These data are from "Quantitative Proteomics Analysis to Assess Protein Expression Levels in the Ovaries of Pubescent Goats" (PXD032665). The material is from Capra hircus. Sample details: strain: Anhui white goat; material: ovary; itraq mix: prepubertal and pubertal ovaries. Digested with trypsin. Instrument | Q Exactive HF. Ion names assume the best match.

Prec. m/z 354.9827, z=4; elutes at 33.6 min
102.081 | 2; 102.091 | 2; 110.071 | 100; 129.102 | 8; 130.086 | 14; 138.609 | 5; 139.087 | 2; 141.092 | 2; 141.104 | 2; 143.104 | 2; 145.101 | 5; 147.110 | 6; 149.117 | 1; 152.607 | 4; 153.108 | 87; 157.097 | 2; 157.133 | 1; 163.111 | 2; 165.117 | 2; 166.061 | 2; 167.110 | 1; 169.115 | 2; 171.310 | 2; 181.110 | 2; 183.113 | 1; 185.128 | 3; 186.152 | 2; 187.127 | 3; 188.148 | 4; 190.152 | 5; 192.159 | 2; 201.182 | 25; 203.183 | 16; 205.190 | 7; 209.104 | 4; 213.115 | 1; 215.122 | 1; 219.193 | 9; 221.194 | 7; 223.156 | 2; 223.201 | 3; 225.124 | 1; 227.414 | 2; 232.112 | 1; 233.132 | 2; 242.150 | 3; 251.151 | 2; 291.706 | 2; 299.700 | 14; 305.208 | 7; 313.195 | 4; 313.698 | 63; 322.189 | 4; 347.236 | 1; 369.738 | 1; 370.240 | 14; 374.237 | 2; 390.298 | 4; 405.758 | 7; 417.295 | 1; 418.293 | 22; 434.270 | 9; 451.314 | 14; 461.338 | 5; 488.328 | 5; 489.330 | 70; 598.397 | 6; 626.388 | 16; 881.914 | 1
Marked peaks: {"110.071": "imm H", "129.102": "int GV-CO", "157.097": "int GV", "157.133": "int LA-CO", "185.128": "int LA", "209.104": "int AH", "223.156": "int HL-CO", "242.150": "int LAG", "251.151": "int HL", "305.208": "whole tag", "313.698": "b(3)++", "370.240": "b(4)++", "390.298": "a(1)+", "405.758": "b(5)++", "418.293": "b(1)+", "434.270": "b(6)++", "451.314": "y(1)+", "461.338": "a(2)+", "489.330": "b(2)+", "598.397": "a(3)+", "626.388": "b(3)+"}
Rank 1: (+304.21)-IAHLAGVK(+304.21) (almost certain)
Formula: C51[13C]14H113N17[15N]2O15
Intensity explained: 57%
Bond coverage: 7 of 7
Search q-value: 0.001
Neutral mass: 1415.902 Da
Order not fixed by the main ion series: none